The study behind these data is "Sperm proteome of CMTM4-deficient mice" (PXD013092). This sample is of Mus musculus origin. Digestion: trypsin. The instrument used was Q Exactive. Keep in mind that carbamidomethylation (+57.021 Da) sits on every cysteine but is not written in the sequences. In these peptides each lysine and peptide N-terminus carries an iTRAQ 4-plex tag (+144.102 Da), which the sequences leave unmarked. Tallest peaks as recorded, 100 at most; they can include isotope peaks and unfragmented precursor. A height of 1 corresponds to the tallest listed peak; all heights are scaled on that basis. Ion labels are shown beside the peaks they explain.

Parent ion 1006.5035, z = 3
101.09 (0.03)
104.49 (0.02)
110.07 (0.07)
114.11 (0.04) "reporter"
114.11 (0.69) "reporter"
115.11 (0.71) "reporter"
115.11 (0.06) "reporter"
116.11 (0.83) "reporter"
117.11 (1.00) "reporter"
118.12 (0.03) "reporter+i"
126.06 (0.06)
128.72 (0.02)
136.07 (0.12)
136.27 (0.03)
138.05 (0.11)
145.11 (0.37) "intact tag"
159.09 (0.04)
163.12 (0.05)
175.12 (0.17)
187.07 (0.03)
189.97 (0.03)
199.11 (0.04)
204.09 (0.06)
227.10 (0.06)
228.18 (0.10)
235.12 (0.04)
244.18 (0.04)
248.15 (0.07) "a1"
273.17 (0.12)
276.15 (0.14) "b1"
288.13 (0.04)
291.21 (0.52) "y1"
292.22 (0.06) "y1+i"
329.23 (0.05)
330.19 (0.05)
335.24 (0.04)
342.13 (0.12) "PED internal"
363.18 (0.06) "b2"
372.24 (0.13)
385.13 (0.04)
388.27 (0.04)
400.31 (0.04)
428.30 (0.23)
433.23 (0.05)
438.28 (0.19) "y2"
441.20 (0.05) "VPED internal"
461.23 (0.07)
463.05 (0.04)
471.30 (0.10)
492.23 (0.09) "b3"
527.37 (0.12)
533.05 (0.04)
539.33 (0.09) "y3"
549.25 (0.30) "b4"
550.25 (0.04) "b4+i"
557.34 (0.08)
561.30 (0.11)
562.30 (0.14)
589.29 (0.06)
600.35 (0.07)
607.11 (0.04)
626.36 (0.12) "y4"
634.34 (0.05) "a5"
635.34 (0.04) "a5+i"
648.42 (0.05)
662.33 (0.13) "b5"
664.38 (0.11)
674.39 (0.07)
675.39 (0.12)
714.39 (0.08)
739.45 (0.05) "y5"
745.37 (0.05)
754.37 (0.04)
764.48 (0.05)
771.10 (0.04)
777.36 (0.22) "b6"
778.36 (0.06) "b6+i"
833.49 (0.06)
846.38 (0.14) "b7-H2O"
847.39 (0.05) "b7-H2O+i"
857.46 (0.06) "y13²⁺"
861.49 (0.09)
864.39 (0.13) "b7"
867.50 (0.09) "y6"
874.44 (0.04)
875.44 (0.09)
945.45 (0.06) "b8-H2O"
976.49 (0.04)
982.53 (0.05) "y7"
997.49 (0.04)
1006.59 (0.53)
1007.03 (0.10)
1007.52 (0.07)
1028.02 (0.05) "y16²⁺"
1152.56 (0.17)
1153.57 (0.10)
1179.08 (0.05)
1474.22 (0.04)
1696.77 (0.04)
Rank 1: MSEGIDSVPEDVSGTKDDQISTFK - 0.99
PTMs: only the fixed ones; Elemental formula: C120[13C]9H209N30[15N]3O47S; Precursor mass error: -0.8 ppm; Share of listed intensity explained: 58%; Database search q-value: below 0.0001; Protein match: Fibrous sheath CABYR-binding protein (Fscb, A1EGX6); Position in protein: 1040-1063